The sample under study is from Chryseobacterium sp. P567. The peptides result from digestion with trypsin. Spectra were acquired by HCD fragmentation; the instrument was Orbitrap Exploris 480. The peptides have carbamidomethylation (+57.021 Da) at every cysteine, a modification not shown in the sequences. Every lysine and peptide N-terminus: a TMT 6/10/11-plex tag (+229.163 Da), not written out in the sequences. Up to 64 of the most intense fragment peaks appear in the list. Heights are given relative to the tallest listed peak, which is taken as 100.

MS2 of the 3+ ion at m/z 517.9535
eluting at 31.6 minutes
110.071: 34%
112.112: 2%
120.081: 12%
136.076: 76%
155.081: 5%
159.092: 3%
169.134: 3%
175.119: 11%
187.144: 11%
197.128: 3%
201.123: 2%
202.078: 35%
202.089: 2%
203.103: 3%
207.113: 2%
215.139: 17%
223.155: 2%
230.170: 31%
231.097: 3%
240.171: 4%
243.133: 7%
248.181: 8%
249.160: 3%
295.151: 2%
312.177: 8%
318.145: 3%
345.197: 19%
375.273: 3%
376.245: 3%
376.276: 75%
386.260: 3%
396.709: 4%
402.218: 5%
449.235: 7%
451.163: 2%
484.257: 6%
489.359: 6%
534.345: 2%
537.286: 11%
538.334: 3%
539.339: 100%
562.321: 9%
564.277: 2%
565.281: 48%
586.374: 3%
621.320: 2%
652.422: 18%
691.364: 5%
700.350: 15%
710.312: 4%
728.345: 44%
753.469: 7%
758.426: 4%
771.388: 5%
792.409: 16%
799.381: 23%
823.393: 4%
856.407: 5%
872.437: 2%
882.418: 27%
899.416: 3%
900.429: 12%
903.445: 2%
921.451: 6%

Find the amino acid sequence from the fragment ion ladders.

The neutral mass is 1550.839 Da for the 3+ precursor at m/z 517.9535.

y series read C-terminus first; origin at water plus a proton (19.018):
y1 376.276: +357.258 = K(+229.16)
y2 539.339: +163.063 = Y
y3 652.422: +113.083 = L/I
y4 753.469: +101.047 = T
Final y -> MH+: 798.38 = a gap, left open

b-ion ladder, read starting at the N-terminus, from a single proton (1.007):
b1 345.197: +344.190 = tentatively D, after taking off the terminal +229.16
b2 402.218: +57.021 = G
b3 565.281: +163.063 = Y
b4 728.345: +163.064 = Y
b5 799.381: +71.036 = A
b6 900.429: +101.048 = T
Final b -> MH+ less water: 633.41 = a gap, left open

Sequence with mass gaps: <344.190>GYYATLYK. L is written for L/I.

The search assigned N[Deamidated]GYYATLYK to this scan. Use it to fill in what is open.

344.190: [TMT6plex]-N[Deamidated], 344.190 by calculation
The peptide's calculated mass is 1550.839 Da.

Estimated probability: 99%
Assignments:
- 136.076: imm. Y
- 187.144: internal TL-CO
- 197.128: internal TL-H2O
- 215.139: internal TL
- 230.170: intact tag
- 345.197: b1
- 376.276: y1
- 402.218: b2
- 537.286: a3
- 539.339: y2
- 565.281: b3
- 652.422: y3
- 700.350: a4
- 728.345: b4
- 753.469: y4
- 771.388: a5
- 799.381: b5
- 872.437: a6
- 882.418: b6-H2O
- 900.429: b6